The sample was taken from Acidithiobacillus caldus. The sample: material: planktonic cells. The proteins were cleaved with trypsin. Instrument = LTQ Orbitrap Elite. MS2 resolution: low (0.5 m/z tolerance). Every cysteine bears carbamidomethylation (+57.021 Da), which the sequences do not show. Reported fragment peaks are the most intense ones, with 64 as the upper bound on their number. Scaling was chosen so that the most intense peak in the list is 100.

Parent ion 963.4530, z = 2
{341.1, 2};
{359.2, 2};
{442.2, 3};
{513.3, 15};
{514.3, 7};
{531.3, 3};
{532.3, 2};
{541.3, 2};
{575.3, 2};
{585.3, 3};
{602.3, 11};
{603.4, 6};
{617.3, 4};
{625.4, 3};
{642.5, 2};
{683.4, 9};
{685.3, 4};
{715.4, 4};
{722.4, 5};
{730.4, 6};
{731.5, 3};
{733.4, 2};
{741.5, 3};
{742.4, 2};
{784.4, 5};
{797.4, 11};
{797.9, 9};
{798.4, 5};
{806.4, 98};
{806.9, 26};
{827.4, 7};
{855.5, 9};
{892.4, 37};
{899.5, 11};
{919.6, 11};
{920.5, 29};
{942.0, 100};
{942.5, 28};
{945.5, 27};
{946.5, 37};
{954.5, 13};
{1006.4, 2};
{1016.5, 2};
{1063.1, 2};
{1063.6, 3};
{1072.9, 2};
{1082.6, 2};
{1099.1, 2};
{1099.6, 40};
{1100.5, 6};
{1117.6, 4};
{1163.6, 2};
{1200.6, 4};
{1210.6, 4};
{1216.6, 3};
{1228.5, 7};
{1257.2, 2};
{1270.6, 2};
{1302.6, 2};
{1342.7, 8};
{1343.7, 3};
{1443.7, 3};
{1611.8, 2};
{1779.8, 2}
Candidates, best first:
* (+43.01)-VGDPATNEPFGDTHANLK (strong)
Chemical formula: C82H124N24O30; Precursor error: -0.0 ppm; Intensity explained: 40%; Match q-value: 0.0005; From protein: Rubrerythrin (BAE27_10425, A0A1E7Z0M3); Location: 66-83; Taxon: Acidithiobacillus caldus; Measured neutral mass: 1924.891 Da; Order taken from the database: G2-D3, P4-A5, P9-F10, T13-L17
Fragment annotation: [(683.4, "y6"), (798.4, "y7"), (855.5, "y8"), (1099.6, "y10"), (1228.5, "y11"), (1342.7, "y12"), (1443.7, "y13"), (722.4, "y13(2+)"), (1611.8, "y15"), (806.4, "y15(2+)"), (892.4, "y17(2+)"), (827.4, "b8"), (1779.8, "b17"), (1082.6, "y10-NH3"), (541.3, "y10-H2O(2+)"), (1210.6, "y11-H2O"), (797.4, "y15-H2O(2+)"), (954.5, "precursor-H2O(2+)"), (1343.7, "y12 M+1")]